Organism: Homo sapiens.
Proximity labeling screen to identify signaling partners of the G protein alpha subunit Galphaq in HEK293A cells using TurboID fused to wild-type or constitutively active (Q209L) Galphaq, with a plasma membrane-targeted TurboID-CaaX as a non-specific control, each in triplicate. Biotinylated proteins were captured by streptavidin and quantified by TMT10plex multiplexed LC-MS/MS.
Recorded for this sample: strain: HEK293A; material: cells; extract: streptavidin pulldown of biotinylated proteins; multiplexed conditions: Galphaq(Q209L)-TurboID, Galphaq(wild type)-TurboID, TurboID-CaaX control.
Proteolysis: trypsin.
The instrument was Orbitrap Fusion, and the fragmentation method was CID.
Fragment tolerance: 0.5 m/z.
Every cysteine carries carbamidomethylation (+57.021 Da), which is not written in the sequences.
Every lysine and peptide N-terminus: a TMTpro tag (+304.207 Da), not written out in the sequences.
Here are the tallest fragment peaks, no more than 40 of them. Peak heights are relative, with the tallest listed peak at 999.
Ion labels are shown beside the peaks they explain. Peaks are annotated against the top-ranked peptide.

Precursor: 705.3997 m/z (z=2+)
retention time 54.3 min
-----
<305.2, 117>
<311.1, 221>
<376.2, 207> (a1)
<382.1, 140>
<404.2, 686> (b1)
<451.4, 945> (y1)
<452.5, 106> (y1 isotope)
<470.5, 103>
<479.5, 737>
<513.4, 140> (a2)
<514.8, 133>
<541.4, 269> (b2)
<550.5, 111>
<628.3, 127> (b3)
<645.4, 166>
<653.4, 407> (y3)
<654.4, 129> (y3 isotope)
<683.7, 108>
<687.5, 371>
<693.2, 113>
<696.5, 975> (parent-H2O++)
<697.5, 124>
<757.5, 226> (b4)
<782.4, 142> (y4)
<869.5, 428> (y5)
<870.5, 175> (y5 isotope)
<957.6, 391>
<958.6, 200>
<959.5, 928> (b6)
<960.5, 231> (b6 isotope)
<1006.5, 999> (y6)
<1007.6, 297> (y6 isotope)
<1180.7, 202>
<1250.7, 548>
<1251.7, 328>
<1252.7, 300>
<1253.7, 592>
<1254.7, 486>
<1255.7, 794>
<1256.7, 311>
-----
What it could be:
#1 VHSESDK 99%
Elemental formula: C48[13C]14H102N12[15N]4O20
Calculated monoisotopic mass: 1408.7807 Da
Share of listed intensity explained: 53%
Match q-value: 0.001
Protein: A-kinase anchor protein 12 (AKAP12, Q02952)
Protein's organism: Homo sapiens
Residues whose order the peaks leave open: S5-D6